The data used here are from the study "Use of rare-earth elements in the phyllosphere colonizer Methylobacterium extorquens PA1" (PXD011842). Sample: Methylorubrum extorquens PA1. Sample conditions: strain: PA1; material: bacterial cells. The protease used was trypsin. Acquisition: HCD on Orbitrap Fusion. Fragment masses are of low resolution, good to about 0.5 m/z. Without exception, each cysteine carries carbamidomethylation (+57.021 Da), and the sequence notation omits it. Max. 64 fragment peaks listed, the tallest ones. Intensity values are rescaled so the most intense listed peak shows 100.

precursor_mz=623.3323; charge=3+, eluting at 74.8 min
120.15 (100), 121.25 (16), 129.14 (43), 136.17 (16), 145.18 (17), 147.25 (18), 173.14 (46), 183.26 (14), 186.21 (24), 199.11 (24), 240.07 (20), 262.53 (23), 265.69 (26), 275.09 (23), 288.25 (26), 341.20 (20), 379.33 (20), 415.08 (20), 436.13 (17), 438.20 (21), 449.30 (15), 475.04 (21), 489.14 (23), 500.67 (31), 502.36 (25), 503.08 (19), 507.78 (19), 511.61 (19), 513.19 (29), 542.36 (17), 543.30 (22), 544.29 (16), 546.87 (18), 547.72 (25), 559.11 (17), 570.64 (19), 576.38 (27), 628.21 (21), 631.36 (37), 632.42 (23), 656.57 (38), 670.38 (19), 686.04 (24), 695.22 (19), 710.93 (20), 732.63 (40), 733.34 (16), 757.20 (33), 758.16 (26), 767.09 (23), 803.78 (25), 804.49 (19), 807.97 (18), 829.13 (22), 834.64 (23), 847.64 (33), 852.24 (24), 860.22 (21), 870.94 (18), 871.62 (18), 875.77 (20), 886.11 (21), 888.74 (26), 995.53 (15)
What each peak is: 147.25 is y1 +K, 502.36 is y5, 631.36 is y6 +E, 732.63 is y7 +T, 847.64 is y8 +D, 834.64 is y15 2+, 543.30 is b5, 656.57 is b6 +L, 803.78 is b7 +F, 438.20 is b8 2+ +A, 511.61 is b9 2+ +F, 129.14 is y1-H2O, 183.26 is b2-H2O, 173.14 is a2, 120.15 is imm(F)
Possible sequences:
1) SLKVDLFAFDTEGVAQK (prob. 99%)
Monoisotopic mass: 1866.9727 Da
Mass error: +1.3 ppm
Order taken from the database: S1-L2, K3-D5, G13-Q16